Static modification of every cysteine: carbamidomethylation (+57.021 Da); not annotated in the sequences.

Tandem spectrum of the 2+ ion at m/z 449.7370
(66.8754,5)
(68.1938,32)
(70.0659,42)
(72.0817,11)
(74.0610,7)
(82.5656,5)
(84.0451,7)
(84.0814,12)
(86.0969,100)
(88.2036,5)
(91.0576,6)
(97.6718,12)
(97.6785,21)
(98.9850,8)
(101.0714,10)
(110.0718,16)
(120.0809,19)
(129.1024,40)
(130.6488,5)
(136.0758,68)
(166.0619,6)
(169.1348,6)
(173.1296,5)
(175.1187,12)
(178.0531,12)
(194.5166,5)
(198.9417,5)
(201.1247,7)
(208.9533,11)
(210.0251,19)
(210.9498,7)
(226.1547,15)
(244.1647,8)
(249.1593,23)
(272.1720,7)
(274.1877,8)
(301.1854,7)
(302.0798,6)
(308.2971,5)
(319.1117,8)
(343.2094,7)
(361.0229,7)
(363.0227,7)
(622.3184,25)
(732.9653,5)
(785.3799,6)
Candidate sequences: {"LYSAYGPK": "strong, 95%"}
Error: -0.2 ppm | Bond coverage: 4 of 7 | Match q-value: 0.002 | Precursor neutral mass: 897.459 Da
Assignments:
86.10,immonium L/I
136.08,immonium Y
70.07,immonium P
129.10,y1-H2O+
622.32,y6+
249.16,a2+
226.15,y2-H2O+
84.08,immonium K-NH3
244.16,y2+
301.19,y3+
785.38,y7+

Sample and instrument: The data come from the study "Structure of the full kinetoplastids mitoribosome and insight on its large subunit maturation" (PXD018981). Species listed for the study: Leishmania tarentolae and Trypanosoma cruzi cruzi. The enzyme used for digestion was trypsin. Instrument used: Q Exactive. Fragmentation used: HCD.